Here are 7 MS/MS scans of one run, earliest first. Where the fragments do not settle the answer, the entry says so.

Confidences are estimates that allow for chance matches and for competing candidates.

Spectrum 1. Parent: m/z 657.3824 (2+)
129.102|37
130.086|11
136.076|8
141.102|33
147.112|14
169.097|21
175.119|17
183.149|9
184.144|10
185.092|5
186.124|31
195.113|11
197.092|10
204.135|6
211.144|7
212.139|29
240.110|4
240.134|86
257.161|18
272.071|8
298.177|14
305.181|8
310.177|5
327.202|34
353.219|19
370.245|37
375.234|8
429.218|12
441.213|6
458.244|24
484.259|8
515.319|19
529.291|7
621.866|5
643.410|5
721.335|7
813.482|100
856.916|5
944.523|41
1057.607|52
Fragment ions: 175.119 -> y(1) | 183.149 -> PI-CO internal | 211.144 -> PI internal | 240.134 -> b(2)-NH3 | 257.161 -> b(2) | 353.219 -> b(3)-NH3 | 370.245 -> b(3) | 375.234 -> y(3) | 484.259 -> b(4)-NH3 | 621.866 -> y(10)++ | 813.482 -> y(7) | 944.523 -> y(8) | 1057.607 -> y(9)
Shortlist:
  AK(+57.02)LMPIVETVR [0.75]
  something unlisted [0.25]

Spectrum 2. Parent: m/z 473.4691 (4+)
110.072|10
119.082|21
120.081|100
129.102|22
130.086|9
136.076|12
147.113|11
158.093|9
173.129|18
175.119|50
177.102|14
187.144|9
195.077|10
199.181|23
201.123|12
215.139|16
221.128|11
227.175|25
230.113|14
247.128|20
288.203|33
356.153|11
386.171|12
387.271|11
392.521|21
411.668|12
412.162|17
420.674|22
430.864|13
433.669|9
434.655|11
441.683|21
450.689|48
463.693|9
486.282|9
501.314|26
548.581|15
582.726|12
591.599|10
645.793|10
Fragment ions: 158.093 -> y(1)-NH3 | 175.119 -> y(1) | 230.113 -> b(2) | 288.203 -> y(2) | 387.271 -> y(3) | 501.314 -> y(4) | 645.793 -> y(11)++
Shortlist:
  TQELEDNAPQPENVLR plus a potassium ion in place of a proton (+37.956 Da), site not determined [0.40]
  something unlisted [0.60]

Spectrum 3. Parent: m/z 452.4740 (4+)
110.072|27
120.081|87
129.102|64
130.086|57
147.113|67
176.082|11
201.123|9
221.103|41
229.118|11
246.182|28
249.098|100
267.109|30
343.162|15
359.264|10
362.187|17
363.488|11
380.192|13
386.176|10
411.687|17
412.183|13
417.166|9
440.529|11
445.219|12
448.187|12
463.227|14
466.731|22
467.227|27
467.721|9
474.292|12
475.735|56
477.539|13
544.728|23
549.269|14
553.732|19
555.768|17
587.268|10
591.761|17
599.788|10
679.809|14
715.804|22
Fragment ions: -
Shortlist: none found

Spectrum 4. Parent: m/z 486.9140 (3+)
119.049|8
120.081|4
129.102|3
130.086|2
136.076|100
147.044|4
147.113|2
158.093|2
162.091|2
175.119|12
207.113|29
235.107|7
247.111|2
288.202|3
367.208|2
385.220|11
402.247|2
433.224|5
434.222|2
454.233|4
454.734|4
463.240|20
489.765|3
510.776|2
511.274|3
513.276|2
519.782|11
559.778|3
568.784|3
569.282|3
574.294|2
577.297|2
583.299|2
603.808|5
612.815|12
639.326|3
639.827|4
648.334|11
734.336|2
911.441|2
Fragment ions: -
Shortlist: unidentified

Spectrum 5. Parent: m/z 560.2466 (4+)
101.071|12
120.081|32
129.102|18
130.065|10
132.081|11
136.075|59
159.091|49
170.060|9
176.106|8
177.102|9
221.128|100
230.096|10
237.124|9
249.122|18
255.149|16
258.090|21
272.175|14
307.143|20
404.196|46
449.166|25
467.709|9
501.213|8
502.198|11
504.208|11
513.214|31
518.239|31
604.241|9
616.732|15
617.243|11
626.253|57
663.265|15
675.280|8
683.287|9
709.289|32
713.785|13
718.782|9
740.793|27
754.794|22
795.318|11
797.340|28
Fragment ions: 101.071 -> imm. Q | 120.081 -> imm. F | 129.102 -> y(1)-H2O | 136.075 -> imm. Y | 159.091 -> imm. W | 221.128 -> a(2) | 230.096 -> PC(+57.02)-CO internal | 249.122 -> b(2) | 258.090 -> PC(+57.02) internal | 307.143 -> y(2) | 404.196 -> y(3) | 501.213 -> y(4)-NH3 | 518.239 -> y(4) | 626.253 -> y(10)-NH3++ | 663.265 -> y(11)++ | 713.785 -> y(12)++ | 795.318 -> y(13)++
Shortlist:
  TFWLTYTGQDPC(+57.02)LVNPC(+57.02)K with a calcium ion in place of two protons (+37.947 Da); the site is not settled [0.40]
  something unlisted [0.60]

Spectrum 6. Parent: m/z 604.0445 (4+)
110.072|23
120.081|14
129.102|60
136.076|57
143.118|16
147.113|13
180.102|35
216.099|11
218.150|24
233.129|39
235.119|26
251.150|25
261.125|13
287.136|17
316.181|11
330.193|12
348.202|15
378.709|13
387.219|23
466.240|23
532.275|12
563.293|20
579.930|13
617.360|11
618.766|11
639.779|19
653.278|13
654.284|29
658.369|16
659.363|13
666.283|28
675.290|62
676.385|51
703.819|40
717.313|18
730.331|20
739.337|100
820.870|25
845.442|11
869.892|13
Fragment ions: 110.072 -> imm. H | 129.102 -> y(1)-H2O | 136.076 -> imm. Y | 147.113 -> y(1) | 216.099 -> TN internal | 235.119 -> PH internal | 251.150 -> HL internal | 330.193 -> b(3)-H2O | 348.202 -> b(3) | 378.709 -> b(7)-NH3++ | 387.219 -> b(7)++ | 466.240 -> HLTN internal | 563.293 -> PHLTN internal | 618.766 -> y(11)++ | 654.284 -> y(12)++ | 658.369 -> b(6)-H2O | 666.283 -> y(6)-NH3 | 676.385 -> b(6) | 703.819 -> y(13)++ | 730.331 -> y(14)-H2O++ | 739.337 -> y(14)++ | 820.870 -> y(15)++
Shortlist:
  LPHLTNPYAVAMTSYALANAEK, carrying a potassium ion in place of a proton (+37.956 Da) at an undetermined site [0.40]
  something unlisted [0.60]

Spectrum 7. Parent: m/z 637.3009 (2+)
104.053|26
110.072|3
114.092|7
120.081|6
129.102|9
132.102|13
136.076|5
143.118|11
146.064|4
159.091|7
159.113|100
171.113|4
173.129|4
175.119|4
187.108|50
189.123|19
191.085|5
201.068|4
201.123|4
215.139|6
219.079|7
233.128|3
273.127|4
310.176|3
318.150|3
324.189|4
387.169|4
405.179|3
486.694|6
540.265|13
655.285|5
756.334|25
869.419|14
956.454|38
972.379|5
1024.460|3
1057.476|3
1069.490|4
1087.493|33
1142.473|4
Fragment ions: -
Shortlist: none found

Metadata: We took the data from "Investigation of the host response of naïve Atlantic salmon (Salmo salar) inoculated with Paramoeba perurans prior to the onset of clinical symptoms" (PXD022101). Sample: Salmo salar. Recorded for this sample: material: blood serum. Proteolysis: trypsin. Mass spectrometer: Q Exactive. Fragmentation method: HCD.